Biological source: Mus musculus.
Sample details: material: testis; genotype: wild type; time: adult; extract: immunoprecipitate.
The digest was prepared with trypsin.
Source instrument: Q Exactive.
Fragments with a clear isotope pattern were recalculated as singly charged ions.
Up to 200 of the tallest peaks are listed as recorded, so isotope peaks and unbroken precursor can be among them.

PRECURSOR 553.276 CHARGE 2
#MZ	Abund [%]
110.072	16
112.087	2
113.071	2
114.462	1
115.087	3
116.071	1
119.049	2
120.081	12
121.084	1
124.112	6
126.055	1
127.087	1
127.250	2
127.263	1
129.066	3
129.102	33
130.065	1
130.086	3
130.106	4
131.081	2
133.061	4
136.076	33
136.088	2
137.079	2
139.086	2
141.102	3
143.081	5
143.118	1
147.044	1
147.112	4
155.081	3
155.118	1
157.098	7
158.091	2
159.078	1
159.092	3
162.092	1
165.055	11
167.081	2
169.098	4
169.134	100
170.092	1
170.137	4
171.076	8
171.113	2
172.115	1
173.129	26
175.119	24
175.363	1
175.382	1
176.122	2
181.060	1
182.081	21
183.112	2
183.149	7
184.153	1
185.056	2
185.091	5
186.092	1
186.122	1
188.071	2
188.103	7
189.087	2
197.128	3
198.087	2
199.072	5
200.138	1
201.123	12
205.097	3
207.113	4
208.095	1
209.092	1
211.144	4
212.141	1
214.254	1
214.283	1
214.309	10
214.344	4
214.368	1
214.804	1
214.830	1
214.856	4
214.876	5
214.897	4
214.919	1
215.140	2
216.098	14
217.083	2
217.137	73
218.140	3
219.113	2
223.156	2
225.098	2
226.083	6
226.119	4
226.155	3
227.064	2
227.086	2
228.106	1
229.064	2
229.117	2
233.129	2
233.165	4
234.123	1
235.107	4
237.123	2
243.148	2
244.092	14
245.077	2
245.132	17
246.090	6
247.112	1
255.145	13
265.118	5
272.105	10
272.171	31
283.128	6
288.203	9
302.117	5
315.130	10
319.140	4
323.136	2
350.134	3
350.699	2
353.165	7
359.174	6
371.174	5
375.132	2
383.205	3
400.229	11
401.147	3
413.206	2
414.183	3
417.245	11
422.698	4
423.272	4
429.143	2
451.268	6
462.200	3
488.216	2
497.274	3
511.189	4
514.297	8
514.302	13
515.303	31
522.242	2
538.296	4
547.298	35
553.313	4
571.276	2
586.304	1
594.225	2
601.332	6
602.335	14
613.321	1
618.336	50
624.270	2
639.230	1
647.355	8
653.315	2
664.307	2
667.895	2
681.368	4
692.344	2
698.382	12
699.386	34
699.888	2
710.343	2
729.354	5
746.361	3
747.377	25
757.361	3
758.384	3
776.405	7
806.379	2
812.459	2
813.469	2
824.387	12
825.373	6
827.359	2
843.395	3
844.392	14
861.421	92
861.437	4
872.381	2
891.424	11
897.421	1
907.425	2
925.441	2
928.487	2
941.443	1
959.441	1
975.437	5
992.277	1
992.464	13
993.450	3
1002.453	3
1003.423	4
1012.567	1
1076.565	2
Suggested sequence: LMNEAFQPR
Conf.: 99%
PTMs: none | Explained intensity: 34% | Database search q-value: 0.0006 | Source protein: Archaemetzincin-2 (Amz2, Q400C8) | Species: Mus musculus | Measured neutral mass: 1104.537 Da | Stretches of unproven order: none
What each peak is: 112.087 = immonium R-NH3 | 120.081 = immonium F | 121.084 = immonium F 13C | 158.091 = y1-NH3 | 175.119 = y1 | 176.122 = y1 13C | 217.137 = a2 | 218.140 = a2 13C | 245.132 = b2 | 255.145 = y2-NH3 | 272.171 = y2 | 315.130 = internal NEA | 359.174 = b3 | 375.132 = internal MNE | 383.205 = y3-NH3 | 400.229 = y3 | 422.698 = y7-NH3++ | 462.200 = internal NEAF | 488.216 = b4 | 547.298 = y4 | 618.336 = y5 | 747.377 = y6 | 844.392 = y7-NH3 | 861.421 = y7 | 975.437 = y8-NH3 | 992.464 = y8